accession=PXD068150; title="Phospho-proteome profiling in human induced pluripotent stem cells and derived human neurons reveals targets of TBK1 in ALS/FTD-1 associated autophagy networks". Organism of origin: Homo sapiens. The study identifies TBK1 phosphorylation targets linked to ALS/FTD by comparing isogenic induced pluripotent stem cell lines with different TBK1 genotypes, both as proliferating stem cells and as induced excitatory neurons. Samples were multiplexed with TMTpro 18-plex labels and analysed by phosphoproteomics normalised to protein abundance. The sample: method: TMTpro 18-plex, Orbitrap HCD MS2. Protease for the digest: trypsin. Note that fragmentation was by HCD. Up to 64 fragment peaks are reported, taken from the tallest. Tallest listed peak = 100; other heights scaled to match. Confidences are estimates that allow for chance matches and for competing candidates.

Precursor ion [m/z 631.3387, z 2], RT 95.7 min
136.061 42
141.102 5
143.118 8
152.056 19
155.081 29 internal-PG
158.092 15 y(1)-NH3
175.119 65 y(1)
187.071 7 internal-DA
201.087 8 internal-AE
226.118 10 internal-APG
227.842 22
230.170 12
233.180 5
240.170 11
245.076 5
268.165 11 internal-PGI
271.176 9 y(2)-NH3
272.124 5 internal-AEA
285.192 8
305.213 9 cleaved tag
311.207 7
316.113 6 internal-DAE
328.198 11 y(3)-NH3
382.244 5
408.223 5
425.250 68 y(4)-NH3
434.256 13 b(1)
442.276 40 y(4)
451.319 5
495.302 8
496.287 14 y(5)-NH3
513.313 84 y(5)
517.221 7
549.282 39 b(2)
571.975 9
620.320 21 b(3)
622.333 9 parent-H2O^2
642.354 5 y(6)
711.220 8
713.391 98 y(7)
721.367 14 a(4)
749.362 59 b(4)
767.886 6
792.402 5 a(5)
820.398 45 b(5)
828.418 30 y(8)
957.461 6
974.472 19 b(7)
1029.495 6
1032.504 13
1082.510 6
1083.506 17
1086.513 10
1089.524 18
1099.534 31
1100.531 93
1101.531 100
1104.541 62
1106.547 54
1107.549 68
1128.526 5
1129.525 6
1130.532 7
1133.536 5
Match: (+304.21)-EDAEAPGIR, 0.99
PTMs: a TMTpro tag on the N-terminus
Calculated monoisotopic mass: 1260.6635 Da
Mass error: -0.5 ppm
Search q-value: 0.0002
Source protein: Hepatoma-derived growth factor (HDGF, P51858)
Location: 227-235
Observed mass: 1260.663 Da